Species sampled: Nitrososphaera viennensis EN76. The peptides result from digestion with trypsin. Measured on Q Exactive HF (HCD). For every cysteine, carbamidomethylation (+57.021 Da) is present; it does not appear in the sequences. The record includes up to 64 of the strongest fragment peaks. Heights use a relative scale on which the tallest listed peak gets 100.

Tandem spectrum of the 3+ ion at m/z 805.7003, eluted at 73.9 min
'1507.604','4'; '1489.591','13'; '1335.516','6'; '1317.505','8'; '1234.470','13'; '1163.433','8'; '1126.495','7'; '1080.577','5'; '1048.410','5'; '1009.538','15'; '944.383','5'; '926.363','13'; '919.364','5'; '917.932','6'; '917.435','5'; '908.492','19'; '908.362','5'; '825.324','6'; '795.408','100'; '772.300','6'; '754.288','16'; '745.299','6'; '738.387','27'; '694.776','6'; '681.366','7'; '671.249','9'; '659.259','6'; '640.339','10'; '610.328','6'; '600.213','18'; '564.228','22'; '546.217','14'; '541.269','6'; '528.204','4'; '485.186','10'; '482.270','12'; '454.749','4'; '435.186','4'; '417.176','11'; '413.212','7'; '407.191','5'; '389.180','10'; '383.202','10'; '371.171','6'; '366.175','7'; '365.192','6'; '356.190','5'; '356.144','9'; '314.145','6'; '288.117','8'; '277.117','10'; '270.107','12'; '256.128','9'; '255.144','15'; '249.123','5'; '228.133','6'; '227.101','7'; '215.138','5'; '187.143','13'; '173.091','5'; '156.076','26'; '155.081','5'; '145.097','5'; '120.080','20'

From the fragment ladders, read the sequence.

Converting the precursor at m/z 805.7003 (3+) to neutral mass gives 2414.079 Da.

y ions read from the C-terminal end; the starting point is water plus a proton (19.018):
y1 156.076: +137.058 = H
y2 255.144: +99.068 = V
y3 383.202: +128.058 = Q
y4 482.270: +99.068 = V
y5 610.328: +128.058 = Q
y6 681.366: +71.038 = A
y7 738.387: +57.021 = G
y8 795.408: +57.021 = G
y9 908.492: +113.084 = L/I
y10 1009.538: +101.046 = T
y11 1080.577: +71.039 = A
From the last y ion up to MH+: 1334.51 = unidentified residues

Reading the b ions from the N-terminus, with a proton (1.007) as the start:
b? 288.117: +287.110 = a gap that could be T + W
b? 435.186: +147.069 = F
b? 564.228: +129.042 = E
b? 919.364: +355.136 = unidentified residues
b? 1048.410: +129.046 = E
b? 1163.433: +115.023 = D
b? 1234.470: +71.037 = A
b? 1335.516: +101.046 = T
b? 1507.604: +172.088 = a gap that could be A + T

Putting the steps together: [287.110]FE[355.136]EDATATLGGAQVQVH. This is not a full sequence. Leu and Ile weigh the same, so both are written L.

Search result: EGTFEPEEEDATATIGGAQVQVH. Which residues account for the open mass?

- EGT: calculated 287.112, observed 287.110
- PEE: calculated 355.138, observed 355.136
Total: 2414.087 Da calculated, 2414.079 Da from the precursor.

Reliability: near certain, 99%
Matched peaks: {"y1 +H": 156.076, "y2 +V": 255.144, "y3 +Q": 383.202, "y4 +V": 482.270, "y5 +Q": 610.328, "y6 +A": 681.366, "y7 +G": 738.387, "y8 +G": 795.408, "y9 +I": 908.492, "y9^2+": 454.749, "y10 +T": 1009.538, "y11 +A": 1080.577, "b3 +EGT": 288.117, "b4 +F": 435.186, "b5 +E": 564.228, "b8 +PEE": 919.364, "b9 +E": 1048.410, "b10 +D": 1163.433, "b11 +A": 1234.470, "b12 +T": 1335.516, "b14 +AT": 1507.604, "y3-H2O": 365.192, "y3-NH3": 366.175, "y18-H2O^2+": 917.435, "y18-NH3^2+": 917.932, "b3-H2O": 270.107, "b4-H2O": 417.176, "b5-H2O": 546.217, "b12-H2O": 1317.505, "b14-H2O": 1489.591, "a4": 407.191, "internal-AT-CO": 145.097, "internal-AT-H2O": 155.081, "internal-AT": 173.091, "internal-TI-CO": 187.143, "internal-TI": 215.138, "internal-EP": 227.101, "internal-QV": 228.133, "internal-TF": 249.123, "internal-FE": 277.117, "internal-GGAQ": 314.145, "internal-EPE": 356.144, "internal-QVQ": 356.190, "internal-EPEE": 485.186, "internal-PEEED": 600.213, "internal-PEEEDA": 671.249, "immonium F": 120.080}